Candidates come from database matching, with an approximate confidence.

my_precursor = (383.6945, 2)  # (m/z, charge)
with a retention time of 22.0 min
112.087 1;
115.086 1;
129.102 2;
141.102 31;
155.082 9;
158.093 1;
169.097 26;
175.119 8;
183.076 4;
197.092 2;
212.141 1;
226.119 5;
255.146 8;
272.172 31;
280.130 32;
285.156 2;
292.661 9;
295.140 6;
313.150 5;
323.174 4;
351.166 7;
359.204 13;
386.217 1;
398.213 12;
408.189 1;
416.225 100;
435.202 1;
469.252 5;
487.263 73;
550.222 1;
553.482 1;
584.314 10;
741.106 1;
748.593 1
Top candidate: (pyro)-QAPAGSPR
Estimated probability: 0.99
Modified residues: cyclisation to pyroglutamate on the N-terminus; Chemical formula: C32H51N11O11; Calculated monoisotopic mass: 765.3770 Da; Bond coverage: 6 of 7; Species: Homo sapiens; Order taken from the database: Q1-A2
Assigned peaks: 112.087 = imm. R-NH3, 141.102 = internal-AP-CO, 155.082 = a2, 158.093 = y1-NH3, 169.097 = internal-AP, 175.119 = y1, 183.076 = b2, 226.119 = internal-PAG, 255.146 = y2-NH3, 272.172 = y2, 280.130 = b3, 292.661 = y6²⁺, 313.150 = internal-PAGS, 323.174 = a4, 351.166 = b4, 359.204 = y3, 398.213 = y4-H2O, 408.189 = b5, 416.225 = y4, 469.252 = y5-H2O, 487.263 = y5, 584.314 = y6

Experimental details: Sample from Homo sapiens. Proteolysis was carried out with trypsin. Note that fragmentation was by HCD.